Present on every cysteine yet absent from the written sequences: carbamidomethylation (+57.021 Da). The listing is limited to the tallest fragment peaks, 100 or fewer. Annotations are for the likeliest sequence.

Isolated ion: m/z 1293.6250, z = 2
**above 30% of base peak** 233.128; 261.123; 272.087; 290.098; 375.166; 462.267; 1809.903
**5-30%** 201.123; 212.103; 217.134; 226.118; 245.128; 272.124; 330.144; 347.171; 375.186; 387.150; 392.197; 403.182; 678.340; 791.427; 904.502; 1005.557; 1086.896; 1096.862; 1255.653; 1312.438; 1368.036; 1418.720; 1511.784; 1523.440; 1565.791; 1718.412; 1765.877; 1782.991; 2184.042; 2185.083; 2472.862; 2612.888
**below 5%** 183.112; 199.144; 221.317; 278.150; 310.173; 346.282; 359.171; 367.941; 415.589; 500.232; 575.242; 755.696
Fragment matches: 462.267 (y4), 678.340 (y6), 791.427 (y7), 904.502 (y8), 1005.557 (y9), 1255.653 (y11), 1418.720 (y12), 1565.791 (y13), 1809.903 (y15), 290.098 (b3), 403.182 (b4), 500.232 (b5), 272.087 (b3-18), 375.186 (a4), 183.112 (int SI-18), 201.123 (int SI), 212.103 (int NP), 217.134 (int PF-28), 233.128 (int PY-28), 245.128 (int PF), 261.123 (int PY), 359.171 (int NPF), 375.166 (int PYN), 392.197 (int PFF)
Candidate sequences: {"SSDIPYNPFFYSYTLLTDSSIR": "confident, 99%"}
Elemental formula: C120H172N26O38 | Theoretical neutral mass: 2585.2326 Da | Matched intensity: 79% | Order not fixed by the main ion series: S1-D3, Y6-N7, P8-F9, S12-Y13, T17-D18, S19-R22

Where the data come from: Enzyme: trypsin. The mass spectrometer used was Q Exactive, with HCD as the fragmentation method.